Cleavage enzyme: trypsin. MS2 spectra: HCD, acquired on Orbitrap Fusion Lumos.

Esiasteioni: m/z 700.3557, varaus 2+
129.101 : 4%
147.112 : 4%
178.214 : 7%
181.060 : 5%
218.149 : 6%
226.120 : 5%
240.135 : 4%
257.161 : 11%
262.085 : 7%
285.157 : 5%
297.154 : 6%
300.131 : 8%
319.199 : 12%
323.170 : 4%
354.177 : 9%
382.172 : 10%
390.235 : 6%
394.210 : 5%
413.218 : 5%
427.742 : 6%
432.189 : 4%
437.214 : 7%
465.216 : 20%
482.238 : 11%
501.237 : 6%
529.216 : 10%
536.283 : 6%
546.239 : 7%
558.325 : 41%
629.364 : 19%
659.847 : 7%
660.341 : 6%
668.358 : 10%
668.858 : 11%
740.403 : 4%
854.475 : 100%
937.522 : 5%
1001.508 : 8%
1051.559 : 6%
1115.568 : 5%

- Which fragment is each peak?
  147.112 is y1 +K, 218.149 is y2 +A, 319.199 is y3 +T, 390.235 is y4 +A, 558.325 is y6 +PA, 629.364 is y7 +A, 854.475 is y9 +PQ, 427.742 is y9 2+, 1001.508 is y10 +M[Oxidation], 1115.568 is y11 +N, 285.157 is b4, 546.239 is b6 +NM[Oxidation], 129.101 is y1-H2O, 740.403 is y8-NH3, 1051.559 is y11-CH4SO, 382.172 is b5-NH3, 482.238 is b6-CH4SO, 529.216 is b6-NH3, 257.161 is a4, 668.358 is prec-CH4SO 2+, 226.120 is PQ internal, 240.135 is APA internal, 262.085 is NM[Oxidation] internal, 297.154 is PQA internal, 394.210 is PQAP internal, 432.189 is GLNM[Oxidation] internal, 536.283 is PQAPAA internal, 668.858 is prec-CH4SO 2+ iso1

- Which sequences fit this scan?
  GGGLNM[Oxidation]PQAPAATAK (prob. 0.99)

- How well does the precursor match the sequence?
  Calc. m/z 700.3536, error +3.1 ppm.

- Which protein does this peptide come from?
  Uncharacterized protein (I4F81_010423, A0ACC3CD66, Pyropia yezoensis), residues 688 to 702.

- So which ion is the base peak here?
  What appears at m/z 854.475 is y9, namely the last 9 residues (PQAPAATAK), charge 1+.